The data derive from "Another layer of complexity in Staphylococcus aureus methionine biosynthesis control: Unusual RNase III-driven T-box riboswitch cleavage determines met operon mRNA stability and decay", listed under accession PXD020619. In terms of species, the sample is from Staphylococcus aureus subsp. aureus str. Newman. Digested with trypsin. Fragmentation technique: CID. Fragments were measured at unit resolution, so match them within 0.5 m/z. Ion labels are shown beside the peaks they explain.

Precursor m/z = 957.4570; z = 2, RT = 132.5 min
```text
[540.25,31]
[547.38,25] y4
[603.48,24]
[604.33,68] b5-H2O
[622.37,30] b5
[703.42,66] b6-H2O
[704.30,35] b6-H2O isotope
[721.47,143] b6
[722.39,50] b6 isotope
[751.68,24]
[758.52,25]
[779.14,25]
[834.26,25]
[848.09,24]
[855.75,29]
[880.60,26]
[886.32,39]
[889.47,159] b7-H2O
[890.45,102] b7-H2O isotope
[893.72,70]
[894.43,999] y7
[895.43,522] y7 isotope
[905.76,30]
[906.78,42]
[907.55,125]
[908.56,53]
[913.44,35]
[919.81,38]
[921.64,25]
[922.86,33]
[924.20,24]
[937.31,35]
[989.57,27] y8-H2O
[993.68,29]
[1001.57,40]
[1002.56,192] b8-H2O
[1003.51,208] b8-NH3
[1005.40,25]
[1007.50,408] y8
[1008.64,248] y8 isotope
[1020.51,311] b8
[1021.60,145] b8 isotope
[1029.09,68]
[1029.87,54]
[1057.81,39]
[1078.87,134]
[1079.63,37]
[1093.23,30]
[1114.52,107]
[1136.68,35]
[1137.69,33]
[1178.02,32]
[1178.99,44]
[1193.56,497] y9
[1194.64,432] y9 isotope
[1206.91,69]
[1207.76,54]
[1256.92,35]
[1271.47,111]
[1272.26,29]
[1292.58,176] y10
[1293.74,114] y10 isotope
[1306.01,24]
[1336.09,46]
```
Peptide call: TYDLEVWLPSYNDYK(+8)
Certainty: about even, 45%
Not ruled out: TYDIEVWLPSYNDYK(+8) - about even, 45%
These differ only by I and L, which have the same mass.
Precursor neutral mass: 1912.899 Da